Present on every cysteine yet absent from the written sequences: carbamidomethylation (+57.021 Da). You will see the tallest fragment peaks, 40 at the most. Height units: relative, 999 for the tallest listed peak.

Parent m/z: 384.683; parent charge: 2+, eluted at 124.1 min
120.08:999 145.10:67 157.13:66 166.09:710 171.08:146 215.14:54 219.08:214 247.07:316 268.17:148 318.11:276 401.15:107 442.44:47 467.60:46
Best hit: DMALTAF
Confidence: probable
Modified residues: none
Formula: C34H53N7O11S
Calculated mass: 767.3524 Da
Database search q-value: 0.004
From protein: Complement C3 (C3, P01024)
Taxon: Homo sapiens
Matched peaks: 166.09 is y1; 247.07 is b2; 318.11 is b3; 219.08 is a2; 215.14 is internal-LT; 120.08 is imm(F)

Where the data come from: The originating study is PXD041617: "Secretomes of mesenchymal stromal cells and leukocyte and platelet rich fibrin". This sample is of Homo sapiens origin. Conditions of this sample: material: L-PRF conditioned medium; extract: conditioned medium, 3 kDa ultrafiltration. Enzyme: trypsin. Instrument: LTQ Orbitrap Elite (fragmentation by HCD).